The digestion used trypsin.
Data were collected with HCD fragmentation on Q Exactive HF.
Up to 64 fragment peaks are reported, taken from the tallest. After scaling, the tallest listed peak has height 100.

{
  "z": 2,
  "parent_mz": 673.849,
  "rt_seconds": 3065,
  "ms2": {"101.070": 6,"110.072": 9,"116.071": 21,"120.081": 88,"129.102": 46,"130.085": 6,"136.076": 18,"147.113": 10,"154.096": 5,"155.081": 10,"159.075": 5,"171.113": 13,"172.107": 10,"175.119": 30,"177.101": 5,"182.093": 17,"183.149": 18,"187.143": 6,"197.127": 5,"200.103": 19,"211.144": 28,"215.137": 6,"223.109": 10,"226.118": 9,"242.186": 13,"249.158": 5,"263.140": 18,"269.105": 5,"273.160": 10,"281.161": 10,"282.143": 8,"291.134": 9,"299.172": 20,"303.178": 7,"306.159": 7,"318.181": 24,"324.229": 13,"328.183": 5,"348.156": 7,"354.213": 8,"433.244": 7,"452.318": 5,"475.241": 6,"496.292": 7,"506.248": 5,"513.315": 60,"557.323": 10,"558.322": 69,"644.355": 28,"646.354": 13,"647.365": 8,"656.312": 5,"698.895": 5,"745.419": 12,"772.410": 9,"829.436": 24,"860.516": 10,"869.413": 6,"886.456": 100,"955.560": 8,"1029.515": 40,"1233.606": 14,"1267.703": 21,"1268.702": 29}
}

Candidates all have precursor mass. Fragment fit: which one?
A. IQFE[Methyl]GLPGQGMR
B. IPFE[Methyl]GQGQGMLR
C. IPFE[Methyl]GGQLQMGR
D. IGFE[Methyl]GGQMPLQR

Choice D, IGFE[Methyl]GGQMPLQR. The number of matched b and y ions is 3 for A, 3 for B, 3 for C and 11 for D.

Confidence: good
Peak assignments: y1 (175.119) | y2 (303.178) | y4 (513.315) | y5 (644.355) | y6 (772.410) | y7 (829.436) | y8 (886.456) | y9 (1029.515) | y11 (1233.606) | b2 (171.113) | b3 (318.181) | y4-17 (496.292) | internal PL-28 (183.149) | internal PL (211.144) | internal FE[Methyl]-28 (263.140) | internal FE[Methyl] (291.134) | internal GFE[Methyl] (348.156) | immonium Q (101.070) | immonium F (120.081)